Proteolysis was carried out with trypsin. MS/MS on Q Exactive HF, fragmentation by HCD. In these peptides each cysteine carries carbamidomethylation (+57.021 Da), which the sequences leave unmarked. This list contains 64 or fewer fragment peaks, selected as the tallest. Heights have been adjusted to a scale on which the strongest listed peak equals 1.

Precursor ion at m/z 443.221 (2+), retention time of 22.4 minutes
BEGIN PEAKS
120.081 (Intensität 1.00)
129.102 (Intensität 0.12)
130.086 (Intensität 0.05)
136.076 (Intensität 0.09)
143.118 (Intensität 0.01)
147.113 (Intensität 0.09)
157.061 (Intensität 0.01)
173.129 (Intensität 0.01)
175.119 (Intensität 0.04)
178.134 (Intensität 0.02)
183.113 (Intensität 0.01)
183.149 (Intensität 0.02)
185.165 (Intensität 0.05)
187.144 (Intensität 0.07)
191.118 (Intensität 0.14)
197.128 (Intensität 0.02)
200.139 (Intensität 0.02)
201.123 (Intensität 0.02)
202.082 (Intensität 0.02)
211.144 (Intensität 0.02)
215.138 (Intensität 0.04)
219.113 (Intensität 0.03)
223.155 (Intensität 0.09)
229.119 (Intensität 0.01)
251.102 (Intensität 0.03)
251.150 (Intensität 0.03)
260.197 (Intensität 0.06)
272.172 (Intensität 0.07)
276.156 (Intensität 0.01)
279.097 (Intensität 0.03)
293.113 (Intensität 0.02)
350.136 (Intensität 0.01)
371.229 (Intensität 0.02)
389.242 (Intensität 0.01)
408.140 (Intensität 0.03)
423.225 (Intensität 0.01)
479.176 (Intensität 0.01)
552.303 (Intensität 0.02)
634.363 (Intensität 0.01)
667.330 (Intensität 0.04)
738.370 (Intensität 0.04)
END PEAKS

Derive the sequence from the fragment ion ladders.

With a charge of 2+, the precursor at m/z 443.221 amounts to 884.427 Da as a neutral molecule.

From a start of water plus a proton (19.018), the y ions read from the C-terminal end:
y1 147.113: +128.095 = K
y2 260.197: +113.084 = L/I
y3 389.242: +129.045 = E
y4 552.303: +163.061 = Y
y5 667.330: +115.027 = D
y6 738.370: +71.040 = A
Step from the last y ion to MH+: 147.06 = F

With a calculated mass of 884.428 Da, FADYELK is the matched peptide. The mass differences alone cannot distinguish L from I.

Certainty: 99%
Fragment assignments:
ion	m/z
immonium F	120.081
y1-H2O	129.102
y1-NH3	130.086
immonium Y	136.076
y1	147.113
a2	191.118
b2	219.113
int(DY-CO)	251.102
y2	260.197
int(DY)	279.097
int(YE)	293.113
int(ADY)	350.136
y3-H2O	371.229
y3	389.242
int(DYE)	408.140
int(ADYE)	479.176
y4	552.303
y5	667.330
y6	738.370